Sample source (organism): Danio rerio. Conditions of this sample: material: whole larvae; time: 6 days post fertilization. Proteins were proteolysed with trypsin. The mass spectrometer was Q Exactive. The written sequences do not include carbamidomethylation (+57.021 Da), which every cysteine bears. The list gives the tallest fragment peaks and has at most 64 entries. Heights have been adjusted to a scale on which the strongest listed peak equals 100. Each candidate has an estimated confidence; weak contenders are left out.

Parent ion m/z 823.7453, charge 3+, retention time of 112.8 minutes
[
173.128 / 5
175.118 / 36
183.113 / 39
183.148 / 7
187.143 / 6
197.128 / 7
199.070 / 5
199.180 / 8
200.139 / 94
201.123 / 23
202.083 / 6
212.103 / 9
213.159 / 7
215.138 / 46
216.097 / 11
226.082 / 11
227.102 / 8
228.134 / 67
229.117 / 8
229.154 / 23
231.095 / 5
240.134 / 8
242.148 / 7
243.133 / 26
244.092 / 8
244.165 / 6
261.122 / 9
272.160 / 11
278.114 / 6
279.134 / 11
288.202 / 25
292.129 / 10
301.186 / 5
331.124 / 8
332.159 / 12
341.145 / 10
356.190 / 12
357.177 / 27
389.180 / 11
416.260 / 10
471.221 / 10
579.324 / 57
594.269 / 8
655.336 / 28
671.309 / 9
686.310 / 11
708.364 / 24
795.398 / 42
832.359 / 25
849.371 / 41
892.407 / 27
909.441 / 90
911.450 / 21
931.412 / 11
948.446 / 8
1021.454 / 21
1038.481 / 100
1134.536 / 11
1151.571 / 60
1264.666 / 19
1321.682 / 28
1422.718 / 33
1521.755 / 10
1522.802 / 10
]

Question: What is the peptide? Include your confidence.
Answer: NLQDTNYVVTGLLENSEYQLR - confident, 99%

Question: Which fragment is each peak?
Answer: 175.118 (y1 +R) | 288.202 (y2 +L) | 416.260 (y3 +Q) | 579.324 (y4 +Y) | 708.364 (y5 +E) | 795.398 (y6 +S) | 909.441 (y7 +N) | 1038.481 (y8 +E) | 1151.571 (y9 +L) | 1321.682 (y11 +GL) | 1422.718 (y12 +T) | 228.134 (b2 +NL) | 356.190 (b3 +Q) | 471.221 (b4 +D) | 686.310 (b6 +TN) | 849.371 (b7 +Y) | 948.446 (b8 +V) | 892.407 (y7-NH3) | 1021.454 (y8-NH3) | 1134.536 (y9-NH3) | 931.412 (b8-NH3) | 200.139 (a2) | 173.128 (int(VT-CO)) | 183.113 (int(VT-H2O)) | 201.123 (int(VT)) | 202.083 (int(NS)) | 215.138 (int(LE-CO)) | 216.097 (int(TN)) | 242.148 (int(LQ)) | 243.133 (int(LE)) | 244.092 (int(QD)) | 272.160 (int(TGL)) | 278.114 (int(NY)) | 292.129 (int(YQ)) | 331.124 (int(DTN)) | 357.177 (int(LQD))

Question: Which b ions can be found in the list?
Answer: b2, b3, b4, b6, b7 and b8.

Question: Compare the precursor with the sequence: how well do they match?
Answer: Theoretical m/z 823.7467; mass error -1.7 ppm.